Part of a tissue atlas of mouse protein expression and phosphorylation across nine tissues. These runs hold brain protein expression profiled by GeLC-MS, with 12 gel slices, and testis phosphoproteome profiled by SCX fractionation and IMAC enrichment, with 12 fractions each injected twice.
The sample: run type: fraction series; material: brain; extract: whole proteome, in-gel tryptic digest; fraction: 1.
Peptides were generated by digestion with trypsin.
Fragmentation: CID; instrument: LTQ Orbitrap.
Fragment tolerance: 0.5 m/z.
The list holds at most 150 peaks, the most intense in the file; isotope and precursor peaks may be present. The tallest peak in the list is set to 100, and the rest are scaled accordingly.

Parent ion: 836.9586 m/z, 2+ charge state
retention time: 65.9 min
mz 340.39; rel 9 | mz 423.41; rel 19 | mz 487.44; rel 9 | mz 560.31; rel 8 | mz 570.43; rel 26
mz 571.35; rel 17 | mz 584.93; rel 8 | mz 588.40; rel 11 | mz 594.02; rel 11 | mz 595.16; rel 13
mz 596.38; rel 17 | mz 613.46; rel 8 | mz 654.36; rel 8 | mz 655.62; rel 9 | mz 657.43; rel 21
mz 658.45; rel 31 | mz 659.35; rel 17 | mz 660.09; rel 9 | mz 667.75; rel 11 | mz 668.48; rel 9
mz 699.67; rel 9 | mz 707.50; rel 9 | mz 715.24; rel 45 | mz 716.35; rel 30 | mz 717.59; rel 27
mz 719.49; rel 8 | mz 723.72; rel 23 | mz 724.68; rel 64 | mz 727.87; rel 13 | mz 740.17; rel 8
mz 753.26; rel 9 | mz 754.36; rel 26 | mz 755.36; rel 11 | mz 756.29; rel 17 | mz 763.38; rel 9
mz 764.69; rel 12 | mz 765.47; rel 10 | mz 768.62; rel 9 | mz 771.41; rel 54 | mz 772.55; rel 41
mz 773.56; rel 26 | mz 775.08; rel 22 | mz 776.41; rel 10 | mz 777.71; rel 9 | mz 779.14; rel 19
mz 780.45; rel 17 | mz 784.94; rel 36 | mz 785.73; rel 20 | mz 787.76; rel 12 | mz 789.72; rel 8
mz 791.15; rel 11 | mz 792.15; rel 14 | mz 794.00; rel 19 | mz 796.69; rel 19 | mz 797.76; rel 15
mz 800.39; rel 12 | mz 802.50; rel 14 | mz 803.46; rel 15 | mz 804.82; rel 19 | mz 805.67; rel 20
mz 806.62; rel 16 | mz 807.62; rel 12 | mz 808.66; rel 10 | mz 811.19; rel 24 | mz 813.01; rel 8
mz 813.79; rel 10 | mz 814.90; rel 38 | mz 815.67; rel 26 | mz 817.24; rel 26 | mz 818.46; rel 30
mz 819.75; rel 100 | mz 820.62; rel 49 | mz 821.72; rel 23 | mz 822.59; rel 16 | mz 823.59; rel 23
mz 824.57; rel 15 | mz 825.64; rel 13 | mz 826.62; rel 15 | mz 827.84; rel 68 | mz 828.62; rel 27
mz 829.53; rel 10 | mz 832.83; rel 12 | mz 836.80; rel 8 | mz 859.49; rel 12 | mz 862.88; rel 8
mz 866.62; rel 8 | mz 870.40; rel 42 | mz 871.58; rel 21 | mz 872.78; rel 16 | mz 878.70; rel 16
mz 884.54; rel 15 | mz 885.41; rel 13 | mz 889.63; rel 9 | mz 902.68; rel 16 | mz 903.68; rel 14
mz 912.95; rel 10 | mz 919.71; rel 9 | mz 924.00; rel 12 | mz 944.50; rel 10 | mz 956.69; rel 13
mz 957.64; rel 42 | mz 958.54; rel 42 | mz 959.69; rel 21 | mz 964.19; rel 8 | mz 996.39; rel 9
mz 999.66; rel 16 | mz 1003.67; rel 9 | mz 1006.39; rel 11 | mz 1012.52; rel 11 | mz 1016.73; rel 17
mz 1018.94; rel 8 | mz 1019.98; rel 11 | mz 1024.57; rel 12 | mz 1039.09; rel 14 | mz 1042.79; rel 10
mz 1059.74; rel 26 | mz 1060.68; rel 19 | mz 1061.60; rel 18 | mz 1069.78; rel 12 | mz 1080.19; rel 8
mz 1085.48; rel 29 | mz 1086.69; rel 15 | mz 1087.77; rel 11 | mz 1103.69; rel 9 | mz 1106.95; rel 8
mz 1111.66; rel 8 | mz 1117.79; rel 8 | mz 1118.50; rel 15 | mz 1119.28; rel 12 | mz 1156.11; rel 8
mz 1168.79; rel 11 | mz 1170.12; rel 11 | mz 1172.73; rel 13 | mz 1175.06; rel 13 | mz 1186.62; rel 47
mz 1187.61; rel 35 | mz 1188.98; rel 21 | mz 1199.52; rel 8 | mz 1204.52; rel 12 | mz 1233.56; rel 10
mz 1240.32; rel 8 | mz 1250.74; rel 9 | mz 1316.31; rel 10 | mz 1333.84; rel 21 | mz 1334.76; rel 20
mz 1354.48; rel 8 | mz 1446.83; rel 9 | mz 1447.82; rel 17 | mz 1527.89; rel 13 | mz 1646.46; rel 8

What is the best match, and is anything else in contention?
LIIFTQSVNSM[+15.9949]YLK
Reliability: 0.90
Not ruled out: -

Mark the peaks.
340.39	b3
423.41	y3
487.44	b4
570.43	y4 or b5-H2O
588.40	b5
657.43	y5
771.41	y6
803.46	b7
827.84	precursor-H2O²⁺
870.40	y7
871.58	y7 isotope
884.54	b8-H2O
902.68	b8
957.64	y8
1016.73	b9
1085.48	y9
1103.69	b10
1186.62	y10
1187.61	y10 isotope
1250.74	b11
1333.84	y11
1334.76	y11 isotope
1446.83	y12

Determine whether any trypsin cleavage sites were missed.
It has none.

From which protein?
Sacsin (Sacs, Q9JLC8), residues 1685 to 1698.

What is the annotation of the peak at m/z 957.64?
The signal at m/z 957.64 is annotated y8: the last 8 residues (SVNSMYLK), charge 1+.

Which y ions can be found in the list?
y3, y5, y6, y7, y8, y9, y10, y11 and y12.